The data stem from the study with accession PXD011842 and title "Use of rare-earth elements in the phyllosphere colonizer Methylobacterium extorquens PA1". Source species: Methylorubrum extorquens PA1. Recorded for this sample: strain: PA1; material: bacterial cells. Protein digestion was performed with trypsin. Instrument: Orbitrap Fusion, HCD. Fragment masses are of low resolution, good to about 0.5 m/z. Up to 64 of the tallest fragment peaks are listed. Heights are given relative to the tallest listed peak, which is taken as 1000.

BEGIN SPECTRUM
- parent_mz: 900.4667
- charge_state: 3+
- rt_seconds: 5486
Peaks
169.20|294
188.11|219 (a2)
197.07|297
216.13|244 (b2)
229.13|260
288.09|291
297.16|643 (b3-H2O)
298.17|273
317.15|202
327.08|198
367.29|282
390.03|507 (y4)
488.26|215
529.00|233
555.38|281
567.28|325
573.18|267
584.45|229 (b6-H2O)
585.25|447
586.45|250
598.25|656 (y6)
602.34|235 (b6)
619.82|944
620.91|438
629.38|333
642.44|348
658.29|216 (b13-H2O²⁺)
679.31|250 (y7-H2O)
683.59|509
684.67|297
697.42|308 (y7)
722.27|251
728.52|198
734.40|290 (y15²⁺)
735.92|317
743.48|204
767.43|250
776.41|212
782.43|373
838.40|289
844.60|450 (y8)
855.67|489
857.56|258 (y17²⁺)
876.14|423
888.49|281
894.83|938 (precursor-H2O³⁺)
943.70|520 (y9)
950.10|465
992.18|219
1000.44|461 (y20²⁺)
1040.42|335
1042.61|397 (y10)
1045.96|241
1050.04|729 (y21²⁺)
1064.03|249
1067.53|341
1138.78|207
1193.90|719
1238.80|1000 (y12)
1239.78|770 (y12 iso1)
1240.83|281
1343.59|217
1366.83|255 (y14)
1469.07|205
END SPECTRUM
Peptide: QSVSEAVTALDMTGAPVVVFVHAGTGR [0.99]
Elemental formula: C117H191N33O38S
Calculated monoisotopic mass: 2698.3748 Da
Precursor error: +1.3 ppm
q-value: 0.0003
Protein match: Ribosome hibernation promoting factor (raiA, A0A1S1P060)
Location: 154-180
Organism: Methylorubrum extorquens
Neutral mass: 2698.378 Da